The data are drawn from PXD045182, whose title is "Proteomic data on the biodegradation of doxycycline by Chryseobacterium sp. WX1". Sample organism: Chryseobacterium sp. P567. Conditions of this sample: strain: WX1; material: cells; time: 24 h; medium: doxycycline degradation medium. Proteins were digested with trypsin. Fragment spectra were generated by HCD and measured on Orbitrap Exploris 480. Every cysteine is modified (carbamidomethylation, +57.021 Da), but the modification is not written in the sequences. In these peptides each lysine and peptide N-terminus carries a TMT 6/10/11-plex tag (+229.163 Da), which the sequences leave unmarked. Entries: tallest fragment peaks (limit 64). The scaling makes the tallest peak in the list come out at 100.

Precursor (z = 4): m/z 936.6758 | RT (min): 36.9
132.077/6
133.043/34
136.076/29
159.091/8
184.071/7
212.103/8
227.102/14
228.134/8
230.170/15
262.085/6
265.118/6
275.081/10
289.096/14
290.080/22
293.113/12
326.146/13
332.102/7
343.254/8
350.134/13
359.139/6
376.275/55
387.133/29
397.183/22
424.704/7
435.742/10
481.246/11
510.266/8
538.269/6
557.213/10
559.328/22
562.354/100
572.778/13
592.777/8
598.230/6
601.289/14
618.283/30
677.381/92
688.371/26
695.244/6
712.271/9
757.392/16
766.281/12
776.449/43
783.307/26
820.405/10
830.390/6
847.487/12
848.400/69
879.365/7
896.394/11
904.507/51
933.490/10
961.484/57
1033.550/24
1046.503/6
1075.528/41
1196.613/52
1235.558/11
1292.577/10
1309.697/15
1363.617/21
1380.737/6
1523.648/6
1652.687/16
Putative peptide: ITDECINCGACEPECPNNAIYEGAVDWK (0.99)
Calculated mass: 3742.6777 Da | Error: -1.0 ppm | Intensity explained: 84% | Bonds covered: 21 of 27 | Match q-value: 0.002 | Precursor neutral mass: 3742.674 Da
Fragment assignments: {"imm C(cam)": 133.043, "imm Y": 136.076, "imm W": 159.091, "PN internal": 212.103, "EP internal": 227.102, "IN internal": 228.134, "tag ion": 230.170, "EC-CO internal": 262.085, "YE-CO internal": 265.118, "NC internal": 275.081, "CGA internal": 289.096, "EC internal": 290.080, "YE internal": 293.113, "PNN internal": 326.146, "NCG internal": 332.102, "b1": 343.254, "YEG internal": 350.134, "y1": 376.275, "CEP internal": 387.133, "PNNA internal": 397.183, "PNNAI internal": 510.266, "b3": 559.328, "y2": 562.354, "PECPN internal": 598.230, "y3": 677.381, "b4": 688.371, "PECPNN internal": 712.271, "y4": 776.449, "a5": 820.405, "b5-H2O": 830.390, "y5": 847.487, "b5": 848.400, "y6": 904.507, "a6": 933.490, "b6": 961.484, "y7": 1033.550, "y16 2+": 1046.503, "b7": 1075.528, "y8": 1196.613, "b8": 1235.558, "b9": 1292.577, "y9": 1309.697, "b10": 1363.617, "y10": 1380.737, "b11": 1523.648, "b12": 1652.687}